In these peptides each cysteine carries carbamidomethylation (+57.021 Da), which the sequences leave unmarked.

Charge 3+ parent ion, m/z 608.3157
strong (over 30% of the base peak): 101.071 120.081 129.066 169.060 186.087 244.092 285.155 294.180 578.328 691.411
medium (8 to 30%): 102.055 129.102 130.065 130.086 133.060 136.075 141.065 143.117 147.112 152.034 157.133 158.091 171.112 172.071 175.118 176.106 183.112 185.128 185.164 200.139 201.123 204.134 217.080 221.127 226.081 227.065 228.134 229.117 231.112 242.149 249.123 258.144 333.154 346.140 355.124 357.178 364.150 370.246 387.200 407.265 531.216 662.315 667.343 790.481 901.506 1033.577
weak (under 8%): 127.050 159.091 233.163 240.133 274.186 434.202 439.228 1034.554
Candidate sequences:
  GQFTDLQDQVIGNLFK (prob. 0.99)
Modifications: none
Share of listed intensity explained: 73%
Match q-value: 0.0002
Observed mass: 1821.925 Da
Residues whose order the peaks leave open: G1-Q2, D5-L6, Q7-Q9, G12-N13
Assignments: 101.071 -> imm. Q | 120.081 -> imm. F | 129.102 -> y1-H2O | 130.086 -> y1-NH3 | 143.117 -> internal IG-CO | 147.112 -> y1 | 158.091 -> a2 | 169.060 -> b2-NH3 | 171.112 -> internal IG | 172.071 -> internal GN | 186.087 -> b2 | 200.139 -> internal QV-CO | 201.123 -> internal DL-CO | 204.134 -> y3 2+ | 217.080 -> internal TD | 221.127 -> internal FT-CO | 228.134 -> internal QV | 229.117 -> internal DL | 231.112 -> internal FT-H2O | 242.149 -> internal LQ | 244.092 -> internal QD | 249.123 -> internal FT | 285.155 -> internal IGN | 294.180 -> y2 | 333.154 -> b3 | 346.140 -> internal FTD-H2O | 357.178 -> internal DLQ | 364.150 -> internal FTD | 407.265 -> y3 | 434.202 -> b4 | 531.216 -> b5-H2O | 578.328 -> y5 | 662.315 -> b6 | 691.411 -> y6 | 790.481 -> y7 | 901.506 -> y8-NH3

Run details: The proteins had been digested by trypsin. The instrument in this experiment was Q Exactive HF; ions were fragmented by HCD.